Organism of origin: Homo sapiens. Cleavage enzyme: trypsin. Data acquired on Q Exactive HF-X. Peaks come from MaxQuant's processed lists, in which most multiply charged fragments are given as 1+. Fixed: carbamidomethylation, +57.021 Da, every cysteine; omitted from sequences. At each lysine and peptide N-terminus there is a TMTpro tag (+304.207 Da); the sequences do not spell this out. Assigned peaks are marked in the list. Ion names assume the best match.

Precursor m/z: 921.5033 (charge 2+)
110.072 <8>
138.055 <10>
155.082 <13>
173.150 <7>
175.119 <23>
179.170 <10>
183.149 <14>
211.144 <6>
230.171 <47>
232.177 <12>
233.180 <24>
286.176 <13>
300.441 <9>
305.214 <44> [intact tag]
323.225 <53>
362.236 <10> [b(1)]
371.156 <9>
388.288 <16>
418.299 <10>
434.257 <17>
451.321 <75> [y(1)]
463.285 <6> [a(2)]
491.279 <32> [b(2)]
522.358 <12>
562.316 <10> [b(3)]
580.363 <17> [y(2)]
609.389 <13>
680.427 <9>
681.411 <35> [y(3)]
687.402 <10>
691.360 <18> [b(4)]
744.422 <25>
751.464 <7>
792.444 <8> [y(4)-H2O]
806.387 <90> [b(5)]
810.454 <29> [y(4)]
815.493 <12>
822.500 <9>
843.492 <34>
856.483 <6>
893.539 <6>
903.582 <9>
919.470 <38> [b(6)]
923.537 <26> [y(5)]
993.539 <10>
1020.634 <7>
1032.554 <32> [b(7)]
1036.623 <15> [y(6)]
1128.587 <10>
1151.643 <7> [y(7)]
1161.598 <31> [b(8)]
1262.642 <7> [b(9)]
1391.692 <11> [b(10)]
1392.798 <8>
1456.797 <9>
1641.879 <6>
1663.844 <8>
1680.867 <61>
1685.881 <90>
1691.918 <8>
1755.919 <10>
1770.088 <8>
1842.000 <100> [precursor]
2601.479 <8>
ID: GEAEDILETEK
Posterior probability: 99%
Alternatives: none found
Chemical formula: C67[13C]14H134N14[15N]4O29
Monoisotopic mass: 1840.9915 Da
Matched intensity: 48%
Bonds covered: 10 of 10
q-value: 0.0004
Source protein: Plasminogen receptor (KT) (PLGRKT, Q9HBL7)
Organism: Homo sapiens